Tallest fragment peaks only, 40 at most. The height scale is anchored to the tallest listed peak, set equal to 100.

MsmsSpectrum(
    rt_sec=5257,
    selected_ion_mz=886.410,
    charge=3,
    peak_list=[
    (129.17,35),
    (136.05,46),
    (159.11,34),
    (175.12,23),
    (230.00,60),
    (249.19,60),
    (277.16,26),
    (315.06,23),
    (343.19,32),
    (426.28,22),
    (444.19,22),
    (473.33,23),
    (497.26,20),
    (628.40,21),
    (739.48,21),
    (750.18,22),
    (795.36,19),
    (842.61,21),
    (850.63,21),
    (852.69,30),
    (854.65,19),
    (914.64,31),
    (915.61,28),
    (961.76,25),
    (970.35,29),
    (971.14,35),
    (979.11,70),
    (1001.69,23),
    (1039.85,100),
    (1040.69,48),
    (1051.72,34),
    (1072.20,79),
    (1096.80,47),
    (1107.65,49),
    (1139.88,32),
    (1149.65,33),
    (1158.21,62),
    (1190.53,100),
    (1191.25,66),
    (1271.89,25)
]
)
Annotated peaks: y1+ +R at 175.12, y4+ +QAV at 473.33, y6+ +EH at 739.48, y7+ +L at 852.69, y9+ +AQ at 1051.72, y15++ at 850.63, y17++ +QE at 979.11, y18++ +W at 1072.20, y19++ +A at 1107.65, y20++ +T at 1158.21, b2+ +ND at 230.00, b3+ +I at 343.19, b4+ +T at 444.19, b4-H2O+ at 426.28, b5-H2O+ at 497.26, a3+ at 315.06, y17-H2O++ or y17-NH3++ at 970.35, imm(W) at 159.11
Proposed peptide: NDITAWQECVNNSMAQLEHQAVR (prob. 99%)
PTMs: none | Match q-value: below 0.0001 | From protein: Pre-mRNA-splicing factor SPF27 (Bcas2, Q9D287) | Organism: Mus musculus

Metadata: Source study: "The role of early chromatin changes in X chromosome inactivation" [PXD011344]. Derived from Mus musculus. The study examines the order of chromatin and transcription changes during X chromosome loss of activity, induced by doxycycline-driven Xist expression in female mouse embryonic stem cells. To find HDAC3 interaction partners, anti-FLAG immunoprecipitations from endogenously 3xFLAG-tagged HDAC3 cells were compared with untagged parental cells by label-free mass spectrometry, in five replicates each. Conditions of this sample: strain: TX1072 female embryonic stem cell line or derived clone; material: embryonic stem cell nuclear extract; extract: anti-FLAG immunoprecipitation, on-bead digest. Proteolysis was carried out with trypsin. Instrument used: Orbitrap Fusion. Fragmentation used: HCD. The fragment scans are low resolution (about ±0.5 m/z).